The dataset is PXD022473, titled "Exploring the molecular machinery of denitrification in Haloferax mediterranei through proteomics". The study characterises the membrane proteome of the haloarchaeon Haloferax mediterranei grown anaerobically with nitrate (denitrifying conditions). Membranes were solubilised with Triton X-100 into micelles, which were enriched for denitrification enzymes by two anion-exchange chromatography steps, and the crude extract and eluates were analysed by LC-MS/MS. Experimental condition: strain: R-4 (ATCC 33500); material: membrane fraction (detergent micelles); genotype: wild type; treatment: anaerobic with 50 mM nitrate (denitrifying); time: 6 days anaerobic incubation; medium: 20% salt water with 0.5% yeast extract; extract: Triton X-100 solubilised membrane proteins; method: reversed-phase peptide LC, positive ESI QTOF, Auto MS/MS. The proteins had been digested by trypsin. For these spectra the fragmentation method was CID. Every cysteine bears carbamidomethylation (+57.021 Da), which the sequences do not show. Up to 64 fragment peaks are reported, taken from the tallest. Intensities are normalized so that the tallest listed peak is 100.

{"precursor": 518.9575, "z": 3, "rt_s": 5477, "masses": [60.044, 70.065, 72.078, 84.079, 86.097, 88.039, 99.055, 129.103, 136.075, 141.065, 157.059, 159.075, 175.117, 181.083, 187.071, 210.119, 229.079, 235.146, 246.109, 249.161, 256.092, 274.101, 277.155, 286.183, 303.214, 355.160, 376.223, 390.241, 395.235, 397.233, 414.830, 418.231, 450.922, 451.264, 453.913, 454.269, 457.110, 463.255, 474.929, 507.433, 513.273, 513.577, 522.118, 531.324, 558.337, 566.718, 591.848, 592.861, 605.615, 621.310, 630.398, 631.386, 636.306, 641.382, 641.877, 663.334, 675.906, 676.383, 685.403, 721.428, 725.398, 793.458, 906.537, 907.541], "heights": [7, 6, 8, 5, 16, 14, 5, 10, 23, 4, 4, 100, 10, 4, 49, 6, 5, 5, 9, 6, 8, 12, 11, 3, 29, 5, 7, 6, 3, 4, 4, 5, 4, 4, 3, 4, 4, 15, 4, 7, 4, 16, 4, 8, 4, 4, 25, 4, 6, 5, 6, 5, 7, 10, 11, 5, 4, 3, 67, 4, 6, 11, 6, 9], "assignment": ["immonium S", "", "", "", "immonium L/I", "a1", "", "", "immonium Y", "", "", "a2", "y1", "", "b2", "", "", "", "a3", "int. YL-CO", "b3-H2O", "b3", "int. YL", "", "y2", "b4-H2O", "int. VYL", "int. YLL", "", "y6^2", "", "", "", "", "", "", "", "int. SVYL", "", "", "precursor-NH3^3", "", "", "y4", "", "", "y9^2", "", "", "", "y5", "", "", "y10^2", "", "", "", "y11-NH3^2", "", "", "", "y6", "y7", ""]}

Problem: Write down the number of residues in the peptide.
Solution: 13 residues.

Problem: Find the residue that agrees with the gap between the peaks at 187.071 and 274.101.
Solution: A residue mass of 87.032, that of serine (S), matches the observed gap of 87.030.

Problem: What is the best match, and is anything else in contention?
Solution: DASVYLLYVLDKR
Confidence in the match: 99%

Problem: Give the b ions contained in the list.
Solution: b2 and b3.